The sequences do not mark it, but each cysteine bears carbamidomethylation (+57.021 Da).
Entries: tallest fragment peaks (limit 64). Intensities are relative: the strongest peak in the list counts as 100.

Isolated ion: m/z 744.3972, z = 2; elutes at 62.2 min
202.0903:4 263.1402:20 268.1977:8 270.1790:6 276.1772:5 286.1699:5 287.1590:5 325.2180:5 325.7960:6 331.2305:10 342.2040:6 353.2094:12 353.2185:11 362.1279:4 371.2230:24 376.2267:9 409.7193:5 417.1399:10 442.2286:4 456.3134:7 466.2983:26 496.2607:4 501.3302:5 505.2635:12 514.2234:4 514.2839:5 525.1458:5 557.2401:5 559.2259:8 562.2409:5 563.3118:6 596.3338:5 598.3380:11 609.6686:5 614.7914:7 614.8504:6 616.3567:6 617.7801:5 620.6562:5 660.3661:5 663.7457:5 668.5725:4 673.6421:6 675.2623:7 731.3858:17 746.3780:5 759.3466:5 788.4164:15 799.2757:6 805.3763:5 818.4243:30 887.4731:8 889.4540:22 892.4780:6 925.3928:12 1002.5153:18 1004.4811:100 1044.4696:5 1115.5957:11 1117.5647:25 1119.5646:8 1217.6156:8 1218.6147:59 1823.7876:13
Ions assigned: 331.2305 -> y3 +LAK; 501.3302 -> y5 +GI; 616.3567 -> y6 +D; 731.3858 -> y7 +D; 818.4243 -> y8 +S; 409.7193 -> y8(2+); 889.4540 -> y9 +A; 1004.4811 -> y10 +D; 1117.5647 -> y11 +L; 1218.6147 -> y12 +T; 270.1790 -> b3 +AVV; 371.2230 -> b4 +T; 1044.4696 -> b11; 353.2185 -> b4-H2O; 466.2983 -> b5-H2O
Putative peptide: AVVTLDASDDGILAK
How sure: 0.99
Chemical formula: C64H110N16O24; Monoisotopic mass: 1486.7879 Da; Precursor error: -5.4 ppm; Share of listed intensity explained: 49%; Bonds covered: 10 of 14; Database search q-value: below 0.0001; Protein: Pyruvate dehydrogenase protein X component (PDHX, P22439); Location: 98-112; Taxon: Bos taurus; Precursor neutral mass: 1486.780 Da; Residues whose order the peaks leave open: A1-V3, L13-K15

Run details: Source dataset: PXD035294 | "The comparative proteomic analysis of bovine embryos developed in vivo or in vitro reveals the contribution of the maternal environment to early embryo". In terms of species, the sample is from Bos taurus. Protease used: trypsin. Tandem mass spectra were obtained on timsTOF.